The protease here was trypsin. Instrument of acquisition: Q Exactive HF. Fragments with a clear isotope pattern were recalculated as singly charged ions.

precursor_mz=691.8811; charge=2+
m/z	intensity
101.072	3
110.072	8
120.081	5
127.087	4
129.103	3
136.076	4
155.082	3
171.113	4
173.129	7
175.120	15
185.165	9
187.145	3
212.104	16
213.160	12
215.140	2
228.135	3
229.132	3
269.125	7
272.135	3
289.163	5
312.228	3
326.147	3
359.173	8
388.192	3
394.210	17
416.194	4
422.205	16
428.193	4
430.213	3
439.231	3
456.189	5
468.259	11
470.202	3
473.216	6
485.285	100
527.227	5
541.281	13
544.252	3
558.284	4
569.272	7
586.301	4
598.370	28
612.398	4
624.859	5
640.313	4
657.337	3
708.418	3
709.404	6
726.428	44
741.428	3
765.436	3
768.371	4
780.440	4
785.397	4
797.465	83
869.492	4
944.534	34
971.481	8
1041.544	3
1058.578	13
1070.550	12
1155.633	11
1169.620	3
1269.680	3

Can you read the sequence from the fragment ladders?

Precursor at m/z 691.8811 and 2+, hence neutral mass 1381.748 Da.

The y ladder begins at 19.018 (water plus a proton) and is read from the C-terminus:
y1 175.120: +156.102 = R
y2 289.163: +114.043 = N
y4 485.285: +196.122 = a gap that could be P + V
y5 598.370: +113.085 = L/I
y6 726.428: +128.058 = Q
y7 797.465: +71.037 = A
y8 944.534: +147.069 = F
y9 1058.578: +114.044 = N
y10 1155.633: +97.055 = P
y? 1269.680: +114.047 = a mass that would fit N, or G + G
Last y -> MH+ (whole peptide): 113.07 = L/I

In the b series, reading runs from the N-terminus and begins at a proton (1.007):
b2 171.113: +170.106 = a gap that could be A + V, or G + L/I
b3 228.135: +57.022 = G
b5 439.231: +211.096 = a gap that could be N + P
b6 586.301: +147.070 = F
b7 657.337: +71.036 = A
b8 785.397: +128.060 = Q

Across the two ladders, b 171.113 to the complement of y 1269.680: 57.03 = G

Partial sequence: LGGPNFAQL[196.122]NR. L stands for leucine or isoleucine, which have the same mass.

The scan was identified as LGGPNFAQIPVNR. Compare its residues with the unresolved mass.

PV accounts for the 196.122 gap (calc. 196.121).
Whole peptide: calculated 1381.747 Da, measured 1381.748.

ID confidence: firm, 99%
Peak identities:
101.072,Imm-Q
120.081,Imm-F
127.087,int GP-CO
155.082,int GP
171.113,b2
175.120,y1
212.104,int PN
228.135,b3
269.125,int GPN
272.135,y2-NH3
289.163,y2
326.147,int GGPN
359.173,int PNF
416.194,int GPNF
422.205,b5-NH3
430.213,int PNFA
439.231,b5
468.259,y4-NH3
485.285,y4
569.272,b6-NH3
586.301,b6
598.370,y5
640.313,b7-NH3
657.337,b7
709.404,y6-NH3
726.428,y6
768.371,b8-NH3
780.440,y7-NH3
785.397,b8
797.465,y7
944.534,y8
1041.544,y9-NH3
1058.578,y9
1155.633,y10
1269.680,y12